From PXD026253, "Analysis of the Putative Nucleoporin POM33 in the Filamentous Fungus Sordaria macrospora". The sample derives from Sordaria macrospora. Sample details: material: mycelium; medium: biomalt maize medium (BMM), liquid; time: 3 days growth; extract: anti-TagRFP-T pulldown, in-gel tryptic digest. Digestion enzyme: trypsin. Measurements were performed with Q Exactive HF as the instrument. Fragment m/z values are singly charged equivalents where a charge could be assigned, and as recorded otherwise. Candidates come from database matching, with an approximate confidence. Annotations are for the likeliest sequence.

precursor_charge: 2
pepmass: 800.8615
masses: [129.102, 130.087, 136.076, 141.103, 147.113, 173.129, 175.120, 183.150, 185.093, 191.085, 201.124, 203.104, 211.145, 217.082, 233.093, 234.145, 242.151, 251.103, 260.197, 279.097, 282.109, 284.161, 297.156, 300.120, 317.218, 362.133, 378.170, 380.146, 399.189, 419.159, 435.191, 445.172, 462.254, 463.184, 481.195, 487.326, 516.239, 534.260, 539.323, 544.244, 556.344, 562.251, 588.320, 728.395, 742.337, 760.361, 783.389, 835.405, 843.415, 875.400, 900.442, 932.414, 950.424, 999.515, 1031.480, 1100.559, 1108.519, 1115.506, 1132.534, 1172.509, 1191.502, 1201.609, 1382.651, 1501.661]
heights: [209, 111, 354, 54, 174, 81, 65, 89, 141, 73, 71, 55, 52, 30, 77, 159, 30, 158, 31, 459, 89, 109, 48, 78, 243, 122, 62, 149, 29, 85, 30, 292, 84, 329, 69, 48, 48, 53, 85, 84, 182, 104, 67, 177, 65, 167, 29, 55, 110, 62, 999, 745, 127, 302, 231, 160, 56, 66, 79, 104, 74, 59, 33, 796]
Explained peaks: 129.102 [y1-H2O], 130.087 [y1-NH3], 147.113 [y1], 191.085 [a2], 201.124 [y2-NH3], 1172.509 [y10], 1382.651 [y12]
Putative peptide: M(ox)APITFEM(ox)GVNC(cam)AK
Match confidence: weak
Precursor neutral mass: 1599.708 Da